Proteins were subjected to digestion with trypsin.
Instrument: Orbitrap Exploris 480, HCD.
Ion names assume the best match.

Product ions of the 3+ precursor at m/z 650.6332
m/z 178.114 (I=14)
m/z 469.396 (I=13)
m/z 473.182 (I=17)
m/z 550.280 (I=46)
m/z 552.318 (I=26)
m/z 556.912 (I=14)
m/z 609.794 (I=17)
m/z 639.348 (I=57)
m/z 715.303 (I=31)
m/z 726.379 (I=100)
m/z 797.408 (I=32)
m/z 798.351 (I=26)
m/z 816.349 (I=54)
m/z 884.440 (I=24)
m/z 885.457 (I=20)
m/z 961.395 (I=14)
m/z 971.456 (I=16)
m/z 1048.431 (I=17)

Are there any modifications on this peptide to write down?
None.

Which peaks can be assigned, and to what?
473.182  b4
552.318  y4
609.794  y11-NH3^2
639.348  y5
715.303  b6
726.379  y6
797.408  y7
798.351  b7-H2O
816.349  b7
884.440  y8
961.395  b8-H2O
1048.431  b9-H2O

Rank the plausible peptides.
DGYHIETYSSASSYTIR
Match confidence: 99%
Other candidates: none found

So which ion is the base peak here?
m/z 726.379 represents y6, namely the last 6 residues (SSYTIR), charge 1+.

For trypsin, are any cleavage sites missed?
Missed sites: 0.

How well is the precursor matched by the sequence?
Referenced to the computed m/z of 650.6340, the error is -1.3 ppm.